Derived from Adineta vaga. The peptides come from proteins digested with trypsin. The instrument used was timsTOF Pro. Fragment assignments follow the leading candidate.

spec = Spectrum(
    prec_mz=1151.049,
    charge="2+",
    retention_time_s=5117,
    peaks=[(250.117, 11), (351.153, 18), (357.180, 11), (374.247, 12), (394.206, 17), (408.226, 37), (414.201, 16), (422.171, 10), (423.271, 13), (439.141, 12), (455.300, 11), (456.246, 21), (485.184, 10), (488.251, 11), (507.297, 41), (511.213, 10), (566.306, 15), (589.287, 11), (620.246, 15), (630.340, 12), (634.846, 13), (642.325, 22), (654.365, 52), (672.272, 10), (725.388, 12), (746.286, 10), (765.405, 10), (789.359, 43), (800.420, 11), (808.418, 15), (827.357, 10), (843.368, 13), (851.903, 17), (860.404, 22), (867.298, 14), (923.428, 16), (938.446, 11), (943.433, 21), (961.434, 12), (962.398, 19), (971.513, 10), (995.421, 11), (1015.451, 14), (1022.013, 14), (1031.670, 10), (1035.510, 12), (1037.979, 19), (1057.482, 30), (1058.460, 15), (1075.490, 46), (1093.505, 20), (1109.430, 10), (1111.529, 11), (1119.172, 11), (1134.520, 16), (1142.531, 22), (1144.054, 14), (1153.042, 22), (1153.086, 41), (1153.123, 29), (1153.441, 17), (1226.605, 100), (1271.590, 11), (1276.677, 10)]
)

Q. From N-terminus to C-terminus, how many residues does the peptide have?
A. Its length is 19 residues.

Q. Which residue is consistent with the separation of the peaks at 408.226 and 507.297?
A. Spacing 99.071 -> valine (V), residue mass 99.068.

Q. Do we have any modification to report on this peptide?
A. Yes. The peptide carries the following: oxidation on M6 and carbamidomethylation on C12.

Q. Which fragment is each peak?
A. y(3) +NFK = 408.226; y(4) +V = 507.297; y(5) +F = 654.365; y(6) +A = 725.388; y(10) = 1226.605; y(15)++ = 923.428; b(3) +INE = 357.180; b(4) +V = 456.246; b(5) +W = 642.325; b(6) +M[Oxidation] = 789.359; b(7) +A = 860.404; b(8) +T = 961.434; b(9) +N = 1075.490; b(7)-NH3 = 843.368; b(8)-H2O = 943.433; b(9)-H2O = 1057.482; b(9)-NH3 = 1058.460; parent-NH3++ = 1142.531

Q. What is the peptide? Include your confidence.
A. {"INEVWM[Oxidation]ATNPPC[Carbamidomethyl]FAFVNFK": "99%"}

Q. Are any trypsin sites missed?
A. Missed cleavages: none.

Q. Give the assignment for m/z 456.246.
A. m/z 456.246, ion b(4), the first 4 residues (INEV), charge 1+.

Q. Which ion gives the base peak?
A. m/z 1226.605 corresponds to y(10), i.e. the last 10 residues (PPCFAFVNFK), charge 1+.

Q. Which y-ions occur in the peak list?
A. y3, y4, y5, y6, y10 and y15.